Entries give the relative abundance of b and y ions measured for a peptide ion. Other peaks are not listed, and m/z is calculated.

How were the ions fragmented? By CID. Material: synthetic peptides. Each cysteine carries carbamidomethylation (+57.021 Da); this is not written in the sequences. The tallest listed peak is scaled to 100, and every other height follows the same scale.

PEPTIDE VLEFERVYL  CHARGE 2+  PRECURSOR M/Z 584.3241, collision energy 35
m_z:213.160, intensity:18, ion:b2
m_z:295.165, intensity:49, ion:y2
m_z:340.192, intensity:3, ion:y5²⁺
m_z:342.202, intensity:11, ion:b3
m_z:394.234, intensity:2, ion:y3
m_z:437.245, intensity:5, ion:b7²⁺
m_z:478.248, intensity:4, ion:y7²⁺
m_z:489.271, intensity:4, ion:b4
m_z:518.777, intensity:91, ion:b8²⁺
m_z:534.790, intensity:5, ion:y8²⁺
m_z:550.335, intensity:12, ion:y4
m_z:618.313, intensity:4, ion:b5
m_z:679.377, intensity:13, ion:y5
m_z:774.414, intensity:8, ion:b6
m_z:826.446, intensity:35, ion:y6
m_z:873.483, intensity:100, ion:b7
m_z:955.488, intensity:57, ion:y7
m_z:1036.546, intensity:23, ion:b8
m_z:1068.572, intensity:2, ion:y8

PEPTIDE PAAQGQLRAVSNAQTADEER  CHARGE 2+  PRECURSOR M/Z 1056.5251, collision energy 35
m_z:304.162, intensity:9, ion:y2
m_z:368.193, intensity:2, ion:b4
m_z:433.204, intensity:45, ion:y3
m_z:540.301, intensity:4, ion:b11²⁺
m_z:548.231, intensity:9, ion:y4
m_z:553.273, intensity:5, ion:b6
m_z:597.323, intensity:1, ion:b12²⁺
m_z:619.268, intensity:5, ion:y5
m_z:645.800, intensity:4, ion:y12²⁺
m_z:666.357, intensity:8, ion:b7
m_z:696.871, intensity:2, ion:b14²⁺
m_z:720.316, intensity:12, ion:y6
m_z:723.850, intensity:9, ion:y13²⁺
m_z:747.395, intensity:1, ion:b15²⁺
m_z:780.392, intensity:12, ion:y14²⁺
m_z:782.913, intensity:4, ion:b16²⁺
m_z:822.458, intensity:18, ion:b8
m_z:840.427, intensity:3, ion:b17²⁺
m_z:844.422, intensity:8, ion:y15²⁺
m_z:848.374, intensity:10, ion:y7
m_z:872.932, intensity:14, ion:y16²⁺
m_z:893.495, intensity:6, ion:b9
m_z:904.948, intensity:2, ion:b18²⁺
m_z:919.412, intensity:21, ion:y8
m_z:936.962, intensity:11, ion:y17²⁺
m_z:969.469, intensity:2, ion:b19²⁺
m_z:972.480, intensity:8, ion:y18²⁺
m_z:992.564, intensity:67, ion:b10
m_z:1033.454, intensity:15, ion:y9
m_z:1079.596, intensity:13, ion:b11
m_z:1120.487, intensity:26, ion:y10
m_z:1193.639, intensity:8, ion:b12
m_z:1219.555, intensity:12, ion:y11
m_z:1264.676, intensity:8, ion:b13
m_z:1290.592, intensity:26, ion:y12
m_z:1392.734, intensity:11, ion:b14
m_z:1559.777, intensity:1, ion:y14
m_z:1564.819, intensity:10, ion:b16
m_z:1679.846, intensity:100, ion:b17
m_z:1687.836, intensity:1, ion:y15
m_z:1808.889, intensity:18, ion:b18
m_z:1937.931, intensity:23, ion:b19

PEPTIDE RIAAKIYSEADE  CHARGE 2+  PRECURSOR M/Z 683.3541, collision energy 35
m_z:263.087, intensity:4, ion:y2
m_z:270.192, intensity:1, ion:b2
m_z:334.124, intensity:2, ion:y3
m_z:341.230, intensity:8, ion:b3
m_z:408.758, intensity:2, ion:b7²⁺
m_z:412.267, intensity:6, ion:b4
m_z:463.167, intensity:3, ion:y4
m_z:513.243, intensity:1, ion:y9²⁺
m_z:516.795, intensity:8, ion:b9²⁺
m_z:540.362, intensity:13, ion:b5
m_z:548.761, intensity:2, ion:y10²⁺
m_z:550.199, intensity:10, ion:y5
m_z:552.314, intensity:15, ion:b10²⁺
m_z:605.304, intensity:2, ion:y11²⁺
m_z:609.828, intensity:100, ion:b11²⁺
m_z:653.446, intensity:30, ion:b6
m_z:713.262, intensity:8, ion:y6
m_z:816.509, intensity:21, ion:b7
m_z:826.346, intensity:3, ion:y7
m_z:903.541, intensity:7, ion:b8
m_z:954.441, intensity:3, ion:y8
m_z:1025.479, intensity:1, ion:y9
m_z:1032.584, intensity:7, ion:b9
m_z:1096.516, intensity:2, ion:y10
m_z:1103.621, intensity:4, ion:b10
m_z:1209.600, intensity:2, ion:y11

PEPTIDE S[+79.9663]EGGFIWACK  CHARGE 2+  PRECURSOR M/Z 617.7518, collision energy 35
m_z:297.048, intensity:7, ion:b2
m_z:307.143, intensity:17, ion:y2
m_z:339.176, intensity:1, ion:y5²⁺
m_z:354.070, intensity:6, ion:b3
m_z:378.181, intensity:48, ion:y3
m_z:411.091, intensity:6, ion:b4
m_z:412.710, intensity:2, ion:y6²⁺
m_z:441.221, intensity:3, ion:y7²⁺
m_z:469.731, intensity:9, ion:y8²⁺
m_z:534.253, intensity:2, ion:y9²⁺
m_z:558.160, intensity:17, ion:b5
m_z:564.260, intensity:100, ion:y4
m_z:671.244, intensity:12, ion:b6
m_z:677.344, intensity:60, ion:y5
m_z:824.412, intensity:20, ion:y6
m_z:857.323, intensity:9, ion:b7
m_z:881.434, intensity:28, ion:y7
m_z:928.360, intensity:2, ion:b8
m_z:938.455, intensity:28, ion:y8
m_z:1088.391, intensity:7, ion:b9

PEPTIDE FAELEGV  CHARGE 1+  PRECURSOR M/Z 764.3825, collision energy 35
m_z:219.113, intensity:2, ion:b2
m_z:304.150, intensity:2, ion:y3
m_z:348.155, intensity:17, ion:b3
m_z:417.234, intensity:9, ion:y4
m_z:461.239, intensity:28, ion:b4
m_z:546.277, intensity:11, ion:y5
m_z:590.282, intensity:100, ion:b5
m_z:617.314, intensity:2, ion:y6
m_z:647.304, intensity:40, ion:b6

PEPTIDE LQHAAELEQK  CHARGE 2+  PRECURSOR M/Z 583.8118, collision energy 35
m_z:242.150, intensity:7, ion:b2
m_z:275.171, intensity:6, ion:y2
m_z:379.209, intensity:12, ion:b3
m_z:404.214, intensity:2, ion:y3
m_z:450.246, intensity:6, ion:b4
m_z:463.241, intensity:100, ion:y8²⁺
m_z:517.298, intensity:8, ion:y4
m_z:521.283, intensity:4, ion:b5
m_z:527.270, intensity:3, ion:y9²⁺
m_z:646.341, intensity:6, ion:y5
m_z:650.326, intensity:7, ion:b6
m_z:717.378, intensity:22, ion:y6
m_z:763.410, intensity:5, ion:b7
m_z:788.415, intensity:27, ion:y7
m_z:892.452, intensity:13, ion:b8
m_z:925.474, intensity:41, ion:y8
m_z:1020.511, intensity:4, ion:b9

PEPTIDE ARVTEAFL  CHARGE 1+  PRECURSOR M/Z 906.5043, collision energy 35
m_z:327.214, intensity:6, ion:b3
m_z:350.207, intensity:3, ion:y3
m_z:428.262, intensity:6, ion:b4
m_z:479.250, intensity:3, ion:y4
m_z:557.304, intensity:97, ion:b5
m_z:628.341, intensity:28, ion:b6
m_z:775.410, intensity:100, ion:b7
m_z:835.467, intensity:9, ion:y7

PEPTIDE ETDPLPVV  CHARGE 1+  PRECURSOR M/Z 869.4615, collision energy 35
m_z:314.207, intensity:34, ion:y3
m_z:346.124, intensity:2, ion:b3
m_z:427.292, intensity:3, ion:y4
m_z:443.177, intensity:3, ion:b4
m_z:524.344, intensity:38, ion:y5
m_z:556.261, intensity:57, ion:b5
m_z:639.371, intensity:11, ion:y6
m_z:653.314, intensity:4, ion:b6
m_z:752.383, intensity:100, ion:b7

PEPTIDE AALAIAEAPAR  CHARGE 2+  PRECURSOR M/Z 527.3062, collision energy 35
m_z:175.119, intensity:2, ion:y1
m_z:246.156, intensity:1, ion:y2
m_z:256.166, intensity:13, ion:b3
m_z:327.203, intensity:32, ion:b4
m_z:343.209, intensity:54, ion:y3
m_z:364.208, intensity:1, ion:y7²⁺
m_z:399.727, intensity:4, ion:y8²⁺
m_z:414.246, intensity:45, ion:y4
m_z:440.287, intensity:52, ion:b5
m_z:456.269, intensity:30, ion:y9²⁺
m_z:491.788, intensity:4, ion:y10²⁺
m_z:511.324, intensity:36, ion:b6
m_z:543.289, intensity:50, ion:y5
m_z:614.326, intensity:100, ion:y6
m_z:640.366, intensity:31, ion:b7
m_z:711.404, intensity:45, ion:b8
m_z:727.410, intensity:40, ion:y7
m_z:798.447, intensity:15, ion:y8
m_z:808.456, intensity:1, ion:b9
m_z:879.493, intensity:2, ion:b10
m_z:911.531, intensity:2, ion:y9

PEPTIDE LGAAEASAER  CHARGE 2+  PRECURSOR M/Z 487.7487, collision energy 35
m_z:171.113, intensity:18, ion:b2
m_z:175.119, intensity:6, ion:y1
m_z:242.150, intensity:26, ion:b3
m_z:304.162, intensity:10, ion:y2
m_z:313.187, intensity:25, ion:b4
m_z:331.659, intensity:3, ion:y6²⁺
m_z:367.177, intensity:2, ion:y7²⁺
m_z:375.199, intensity:21, ion:y3
m_z:402.696, intensity:14, ion:y8²⁺
m_z:431.207, intensity:5, ion:y9²⁺
m_z:442.230, intensity:35, ion:b5
m_z:462.231, intensity:57, ion:y4
m_z:513.267, intensity:18, ion:b6
m_z:533.268, intensity:100, ion:y5
m_z:600.299, intensity:7, ion:b7
m_z:662.310, intensity:92, ion:y6
m_z:671.336, intensity:3, ion:b8
m_z:733.348, intensity:46, ion:y7
m_z:800.378, intensity:5, ion:b9
m_z:804.385, intensity:25, ion:y8
m_z:861.406, intensity:24, ion:y9

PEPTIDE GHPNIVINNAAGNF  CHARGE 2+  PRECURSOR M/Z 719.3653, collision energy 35
m_z:280.129, intensity:6, ion:y2
m_z:337.151, intensity:7, ion:y3
m_z:406.183, intensity:3, ion:b4
m_z:408.188, intensity:12, ion:y4
m_z:479.225, intensity:5, ion:y5
m_z:480.257, intensity:4, ion:b9²⁺
m_z:515.775, intensity:7, ion:b10²⁺
m_z:519.267, intensity:18, ion:b5
m_z:551.294, intensity:12, ion:b11²⁺
m_z:579.804, intensity:8, ion:b12²⁺
m_z:593.268, intensity:9, ion:y6
m_z:618.336, intensity:37, ion:b6
m_z:636.826, intensity:100, ion:b13²⁺
m_z:690.855, intensity:9, ion:y13²⁺
m_z:707.311, intensity:23, ion:y7
m_z:731.420, intensity:35, ion:b7
m_z:820.395, intensity:26, ion:y8
m_z:845.463, intensity:12, ion:b8
m_z:919.463, intensity:13, ion:y9
m_z:959.506, intensity:12, ion:b9
m_z:1030.543, intensity:38, ion:b10
m_z:1032.547, intensity:4, ion:y10
m_z:1101.580, intensity:44, ion:b11
m_z:1158.601, intensity:17, ion:b12
m_z:1243.643, intensity:6, ion:y12

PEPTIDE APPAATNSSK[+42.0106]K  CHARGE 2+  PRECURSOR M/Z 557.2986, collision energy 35
m_z:169.097, intensity:8, ion:b2
m_z:266.150, intensity:4, ion:b3
m_z:317.218, intensity:2, ion:y2
m_z:337.187, intensity:8, ion:b4
m_z:404.250, intensity:4, ion:y3
m_z:408.224, intensity:11, ion:b5
m_z:473.254, intensity:65, ion:y9²⁺
m_z:491.282, intensity:10, ion:y4
m_z:509.272, intensity:5, ion:b6
m_z:521.780, intensity:64, ion:y10²⁺
m_z:605.325, intensity:7, ion:y5
m_z:623.315, intensity:3, ion:b7
m_z:706.373, intensity:15, ion:y6
m_z:710.347, intensity:2, ion:b8
m_z:777.410, intensity:11, ion:y7
m_z:797.379, intensity:1, ion:b9
m_z:848.447, intensity:6, ion:y8
m_z:945.500, intensity:100, ion:y9
m_z:967.484, intensity:5, ion:b10

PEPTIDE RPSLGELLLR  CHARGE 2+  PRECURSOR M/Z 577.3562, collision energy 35
m_z:175.119, intensity:20, ion:y1
m_z:254.161, intensity:14, ion:b2
m_z:256.153, intensity:2, ion:b5²⁺
m_z:288.203, intensity:10, ion:y2
m_z:320.674, intensity:2, ion:b6²⁺
m_z:322.211, intensity:3, ion:y5²⁺
m_z:341.193, intensity:9, ion:b3
m_z:350.721, intensity:4, ion:y6²⁺
m_z:377.216, intensity:7, ion:b7²⁺
m_z:401.287, intensity:8, ion:y3
m_z:407.263, intensity:6, ion:y7²⁺
m_z:433.758, intensity:24, ion:b8²⁺
m_z:450.779, intensity:5, ion:y8²⁺
m_z:454.277, intensity:14, ion:b4
m_z:490.300, intensity:21, ion:b9²⁺
m_z:499.306, intensity:43, ion:y9²⁺
m_z:511.299, intensity:31, ion:b5
m_z:514.371, intensity:100, ion:y4
m_z:640.341, intensity:58, ion:b6
m_z:643.414, intensity:6, ion:y5
m_z:700.435, intensity:15, ion:y6
m_z:753.425, intensity:42, ion:b7
m_z:813.519, intensity:15, ion:y7
m_z:866.509, intensity:78, ion:b8
m_z:900.551, intensity:22, ion:y8
m_z:979.594, intensity:57, ion:b9
m_z:997.604, intensity:98, ion:y9

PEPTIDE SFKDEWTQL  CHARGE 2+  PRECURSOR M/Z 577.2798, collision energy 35
m_z:235.108, intensity:10, ion:b2
m_z:260.160, intensity:17, ion:y2
m_z:361.208, intensity:32, ion:y3
m_z:363.203, intensity:12, ion:b3
m_z:397.179, intensity:1, ion:b6²⁺
m_z:447.703, intensity:14, ion:b7²⁺
m_z:478.230, intensity:6, ion:b4
m_z:511.733, intensity:100, ion:b8²⁺
m_z:533.764, intensity:2, ion:y8²⁺
m_z:547.287, intensity:32, ion:y4
m_z:607.272, intensity:27, ion:b5
m_z:676.330, intensity:2, ion:y5
m_z:791.357, intensity:15, ion:y6
m_z:793.352, intensity:70, ion:b6
m_z:894.399, intensity:44, ion:b7
m_z:919.452, intensity:30, ion:y7
m_z:1022.458, intensity:20, ion:b8